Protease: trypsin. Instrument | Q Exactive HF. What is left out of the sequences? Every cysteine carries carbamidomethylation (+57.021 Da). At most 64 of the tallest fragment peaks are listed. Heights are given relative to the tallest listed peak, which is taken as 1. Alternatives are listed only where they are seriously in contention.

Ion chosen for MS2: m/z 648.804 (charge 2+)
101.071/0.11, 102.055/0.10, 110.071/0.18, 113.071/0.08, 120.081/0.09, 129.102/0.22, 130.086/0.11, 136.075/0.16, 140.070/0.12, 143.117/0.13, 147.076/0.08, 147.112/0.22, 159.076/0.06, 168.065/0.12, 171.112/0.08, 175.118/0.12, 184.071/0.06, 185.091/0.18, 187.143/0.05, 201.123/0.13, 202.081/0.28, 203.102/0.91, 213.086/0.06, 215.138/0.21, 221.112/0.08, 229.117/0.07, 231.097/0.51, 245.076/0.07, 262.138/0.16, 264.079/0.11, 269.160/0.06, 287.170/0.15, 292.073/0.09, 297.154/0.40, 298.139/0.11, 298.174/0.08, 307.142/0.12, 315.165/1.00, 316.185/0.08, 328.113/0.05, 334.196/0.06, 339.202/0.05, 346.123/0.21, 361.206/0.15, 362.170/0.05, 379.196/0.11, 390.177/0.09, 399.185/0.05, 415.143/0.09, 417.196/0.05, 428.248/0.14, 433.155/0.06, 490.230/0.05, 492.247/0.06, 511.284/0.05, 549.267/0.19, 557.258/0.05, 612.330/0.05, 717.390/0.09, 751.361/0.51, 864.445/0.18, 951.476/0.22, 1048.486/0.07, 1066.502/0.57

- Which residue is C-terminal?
  Lysine [K].

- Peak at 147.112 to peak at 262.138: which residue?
  The gap is 115.026, which matches aspartate (D), residue mass 115.027.

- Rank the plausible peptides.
  TEDSLTTGMVDK
Estimated confidence: 99%

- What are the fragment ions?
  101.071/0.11 none, 102.055/0.10 imm(E), 110.071/0.18 none, 113.071/0.08 none, 120.081/0.09 none, 129.102/0.22 y1-H2O, 130.086/0.11 y1-NH3, 136.075/0.16 none, 140.070/0.12 none, 143.117/0.13 none, 147.076/0.08 none, 147.112/0.22 y1, 159.076/0.06 TG internal, 168.065/0.12 none, 171.112/0.08 none, 175.118/0.12 none, 184.071/0.06 none, 185.091/0.18 none, 187.143/0.05 LT-CO internal, 201.123/0.13 SL internal, 202.081/0.28 none, 203.102/0.91 a2, 213.086/0.06 b2-H2O, 215.138/0.21 LT internal, 221.112/0.08 none, 229.117/0.07 none, 231.097/0.51 b2, 245.076/0.07 ED internal, 262.138/0.16 y2, 264.079/0.11 none, 269.160/0.06 none, 287.170/0.15 none, 292.073/0.09 none, 297.154/0.40 none, 298.139/0.11 none, 298.174/0.08 LTT-H2O internal, 307.142/0.12 none, 315.165/1.00 none, 316.185/0.08 LTT internal, 328.113/0.05 b3-H2O, 334.196/0.06 none, 339.202/0.05 none, 346.123/0.21 b3, 361.206/0.15 y3, 362.170/0.05 none, 379.196/0.11 none, 390.177/0.09 none, 399.185/0.05 none, 415.143/0.09 b4-H2O, 417.196/0.05 DSLT internal, 428.248/0.14 none, 433.155/0.06 b4, 490.230/0.05 none, 492.247/0.06 y4, 511.284/0.05 none, 549.267/0.19 y5, 557.258/0.05 none, 612.330/0.05 none, 717.390/0.09 none, 751.361/0.51 y7, 864.445/0.18 y8, 951.476/0.22 y9, 1048.486/0.07 y10-H2O, 1066.502/0.57 y10

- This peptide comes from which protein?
  Pericentriolar material 1 protein-like isoform X1 (LOC116292407, A0A6P8HI87, Actinia tenebrosa), residues 1651 to 1662.

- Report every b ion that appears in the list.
  b2, b3 and b4.